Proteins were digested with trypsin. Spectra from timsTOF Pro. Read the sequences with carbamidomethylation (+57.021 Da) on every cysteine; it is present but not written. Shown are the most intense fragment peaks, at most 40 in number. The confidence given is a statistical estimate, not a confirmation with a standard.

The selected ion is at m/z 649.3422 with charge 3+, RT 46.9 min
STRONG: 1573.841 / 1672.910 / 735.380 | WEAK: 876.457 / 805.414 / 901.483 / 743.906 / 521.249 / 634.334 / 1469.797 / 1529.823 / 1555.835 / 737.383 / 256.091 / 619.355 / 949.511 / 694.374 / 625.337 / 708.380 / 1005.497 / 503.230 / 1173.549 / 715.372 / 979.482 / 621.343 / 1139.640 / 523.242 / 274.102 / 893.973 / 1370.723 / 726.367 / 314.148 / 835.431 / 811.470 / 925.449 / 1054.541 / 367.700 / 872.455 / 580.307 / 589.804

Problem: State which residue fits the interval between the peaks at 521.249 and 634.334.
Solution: The gap is 113.085, which matches leucine or isoleucine (L/I), residue mass 113.084.

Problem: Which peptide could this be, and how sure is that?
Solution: GSEVSVRPGQTITLSCVR - 0.99

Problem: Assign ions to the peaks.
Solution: 256.091 [b3-H2O] | 274.102 [b3] | 521.249 [y4] | 634.334 [y5] | 694.374 [y12^2] | 715.372 [b7] | 735.380 [y6] | 743.906 [y13^2] | 901.483 [y16^2] | 949.511 [y8] | 1370.723 [y12-NH3] | 1469.797 [y13-NH3] | 1555.835 [y14-H2O] | 1573.841 [y14] | 1672.910 [y15]

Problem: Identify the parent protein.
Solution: Complement factor H like 1 (A0A8C1LWA6, Cyprinus carpio), residues 752 to 769; it is shared, with other genes numbering 5.